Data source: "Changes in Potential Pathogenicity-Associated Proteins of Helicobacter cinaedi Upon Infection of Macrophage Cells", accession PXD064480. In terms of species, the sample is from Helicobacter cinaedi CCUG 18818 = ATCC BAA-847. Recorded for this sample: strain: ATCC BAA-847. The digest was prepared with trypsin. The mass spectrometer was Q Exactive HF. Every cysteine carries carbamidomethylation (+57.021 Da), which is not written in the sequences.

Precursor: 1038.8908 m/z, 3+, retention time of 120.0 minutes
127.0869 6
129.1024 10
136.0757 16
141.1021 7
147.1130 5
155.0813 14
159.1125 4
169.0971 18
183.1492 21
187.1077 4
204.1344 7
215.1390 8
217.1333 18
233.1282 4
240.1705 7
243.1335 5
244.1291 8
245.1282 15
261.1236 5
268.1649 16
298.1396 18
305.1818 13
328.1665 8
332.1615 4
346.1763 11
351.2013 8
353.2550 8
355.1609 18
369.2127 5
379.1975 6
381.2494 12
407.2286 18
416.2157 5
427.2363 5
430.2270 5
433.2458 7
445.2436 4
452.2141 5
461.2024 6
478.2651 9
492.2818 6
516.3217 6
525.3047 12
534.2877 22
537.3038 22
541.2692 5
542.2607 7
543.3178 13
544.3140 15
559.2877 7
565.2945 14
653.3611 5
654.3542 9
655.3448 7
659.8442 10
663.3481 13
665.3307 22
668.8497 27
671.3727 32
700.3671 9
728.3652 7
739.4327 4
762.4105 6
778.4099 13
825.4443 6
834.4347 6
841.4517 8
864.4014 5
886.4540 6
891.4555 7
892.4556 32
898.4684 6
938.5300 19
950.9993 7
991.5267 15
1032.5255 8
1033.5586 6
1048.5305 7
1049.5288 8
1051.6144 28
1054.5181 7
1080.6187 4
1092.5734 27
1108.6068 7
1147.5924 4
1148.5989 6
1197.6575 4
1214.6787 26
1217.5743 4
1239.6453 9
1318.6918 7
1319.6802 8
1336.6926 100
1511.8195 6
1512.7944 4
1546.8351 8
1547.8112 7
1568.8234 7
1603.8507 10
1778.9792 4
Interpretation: SVDKLQPGLIYPAEGPIPFTVNLMTQTGK
Assignment confidence: firm
Next best: none
Formula: C142H228N34O42S
Monoisotopic mass: 3113.6471 Da
Explained intensity: 72%
Bond coverage: 22 of 28
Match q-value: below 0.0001
Species: Helicobacter cinaedi
Ion assignments:
147.11 y1
204.13 y2
305.18 y3
433.25 y4
534.29 y5
665.33 y6
778.41 y7
892.46 y8
991.53 y9
1092.57 y10
1239.65 y11
1336.69 y12
668.85 y12(2+)
1546.84 y14
1603.85 y15
951.00 y18(2+)
1032.53 y19(2+)
187.11 b2
430.23 b4
543.32 b5
671.37 b6
825.44 b8
938.53 b9
1051.61 b10
1214.68 b11
1511.82 b14
1568.82 b15
1778.98 b17
129.10 y1-H2O
416.22 y4-NH3
1318.69 y12-H2O
1319.68 y12-NH3
659.84 y12-H2O(2+)
169.10 b2-H2O
525.30 b5-H2O
653.36 b6-H2O
1197.66 b11-NH3
159.11 a2
127.09 PG-CO internal
155.08 PG internal
217.13 PF-CO internal
233.13 YP-CO internal
244.13 DK internal
245.13 PF internal
261.12 YP internal
268.16 PGL internal
298.14 PAE internal
328.17 PFT-H2O internal
332.16 YPA internal
346.18 PFT internal
355.16 PAEG internal
381.25 PGLI internal
445.24 IYPA internal
452.21 PAEGP internal
461.20 YPAE internal
544.31 PGLIY internal
559.29 PFTVN internal
565.29 PAEGPI internal
136.08 Imm-Y
Likely interfering peptide: LTIENFPAIVAIDSQGNNYYEVGQAPYK [z=3] - b2 215.14, y3 407.23, y4 478.27, y6 663.35, y7 762.41, y8 891.46, y9 1054.52